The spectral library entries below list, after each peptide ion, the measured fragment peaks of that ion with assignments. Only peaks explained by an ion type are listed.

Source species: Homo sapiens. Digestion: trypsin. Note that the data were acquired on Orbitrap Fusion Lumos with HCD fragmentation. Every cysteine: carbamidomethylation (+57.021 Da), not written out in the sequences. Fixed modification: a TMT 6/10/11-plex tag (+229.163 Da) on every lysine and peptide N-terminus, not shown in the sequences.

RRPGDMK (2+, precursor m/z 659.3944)
650.881 ... 100 precursor-17(2+)
507.316 ... 38 y2
650.387 ... 32 precursor-18(2+)
230.170 ... 27 intact tag
811.472 ... 19 b5
776.416 ... 14 y5
794.445 ... 13 b5-17
406.241 ... 7 b5(2+)
932.516 ... 6 y6
376.276 ... 6 y1
542.373 ... 5 b2
386.271 ... 5 b1
Reliability: 95%

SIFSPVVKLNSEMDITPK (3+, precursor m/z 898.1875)
230.169 ... 100 intact tag
473.326 ... 73 y2
1003.545 ... 59 b14(2+)
376.274 ... 41 y1
1015.082 ... 26 y14(2+)
880.522 ... 23 b12(2+)
892.178 ... 22 precursor-18(3+)
664.388 ... 22 b4
430.283 ... 20 b2
317.202 ... 20 b1
860.499 ... 20 b6
658.921 ... 18 b8(2+)
120.080 ... 18 imm. F
1132.132 ... 17 y16(2+)
687.457 ... 16 y4
577.348 ... 16 b3
1058.593 ... 15 y15(2+)
772.485 ... 15 b10(2+)
574.376 ... 15 y3
1110.613 ... 14 b16(2+)
715.470 ... 13 b9(2+)
917.038 ... 13 y12(2+)
1188.685 ... 13 y17(2+)
994.552 ... 12 b14-18(2+)
1060.091 ... 12 b15(2+)
1149.604 ... 12 y8
Reliability: 99%

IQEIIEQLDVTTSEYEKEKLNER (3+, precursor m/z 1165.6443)
1092.601 ... 100 y14(2+)
1159.641 ... 77 precursor-18(3+)
230.170 ... 75 intact tag
600.356 ... 52 b3
713.441 ... 45 b4
343.255 ... 43 b1
1311.730 ... 39 b9
826.520 ... 38 b5
833.979 ... 36 y9(2+)
1335.196 ... 35 y18(2+)
955.567 ... 29 b6
1083.630 ... 28 b7
1391.748 ... 27 y19(2+)
471.312 ... 24 b2
315.259 ... 23 a1
992.539 ... 21 y12(2+)
1576.845 ... 21 y22(2+)
1448.289 ... 20 y20(2+)
175.119 ... 19 y1
888.552 ... 18 y5
1150.104 ... 18 y15(2+)
687.932 ... 16 y7(2+)
572.362 ... 14 a3
1043.079 ... 14 y13(2+)
1512.809 ... 13 y21(2+)
1206.636 ... 12 y16(2+)
685.444 ... 11 a4
942.015 ... 11 y11(2+)
371.193 ... 9 int. QEI
Reliability: 99%